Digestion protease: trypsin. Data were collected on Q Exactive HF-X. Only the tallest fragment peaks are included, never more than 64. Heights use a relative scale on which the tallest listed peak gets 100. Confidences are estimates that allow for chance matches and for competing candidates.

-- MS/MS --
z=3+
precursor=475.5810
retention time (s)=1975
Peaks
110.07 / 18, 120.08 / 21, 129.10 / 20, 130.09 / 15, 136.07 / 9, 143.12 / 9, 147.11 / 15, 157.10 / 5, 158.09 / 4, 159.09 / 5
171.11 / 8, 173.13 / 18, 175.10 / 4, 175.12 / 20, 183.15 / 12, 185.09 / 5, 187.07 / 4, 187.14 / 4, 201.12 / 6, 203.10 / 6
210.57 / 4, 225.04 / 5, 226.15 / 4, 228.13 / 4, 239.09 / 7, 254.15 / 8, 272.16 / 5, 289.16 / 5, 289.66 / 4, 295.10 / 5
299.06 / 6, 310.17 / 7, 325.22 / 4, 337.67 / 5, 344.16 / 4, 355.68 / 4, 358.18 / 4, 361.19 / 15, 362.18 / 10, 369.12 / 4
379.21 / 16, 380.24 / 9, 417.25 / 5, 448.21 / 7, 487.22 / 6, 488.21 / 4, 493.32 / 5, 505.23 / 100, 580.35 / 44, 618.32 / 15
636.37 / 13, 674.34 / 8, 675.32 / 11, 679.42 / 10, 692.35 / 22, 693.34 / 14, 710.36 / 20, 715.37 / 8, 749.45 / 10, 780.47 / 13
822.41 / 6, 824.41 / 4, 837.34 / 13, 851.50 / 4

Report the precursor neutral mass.
Evaluating 3 × (m/z − 1.00728) gives 1423.721 Da.

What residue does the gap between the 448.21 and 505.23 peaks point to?
That is a gap of 57.02, so it matches glycine (G) (residue mass 57.02).

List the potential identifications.
QLHPFSPIGSGER - confident

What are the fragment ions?
110.07  immonium H
120.08  immonium F
143.12  internal IG-28
157.10  internal SP-28
158.09  y(1)-17
171.11  internal IG
175.12  y(1)
185.09  internal SP
187.07  internal GE
344.16  y(3)-17
355.68  b(6)(2+)
358.18  y(7)(2+)
361.19  b(3)-18
362.18  b(3)-17
379.21  b(3)
448.21  y(4)
487.22  y(5)-18
488.21  y(5)-17
505.23  y(5)
618.32  y(6)
692.35  b(6)-18
693.34  b(6)-17
710.36  b(6)
715.37  y(7)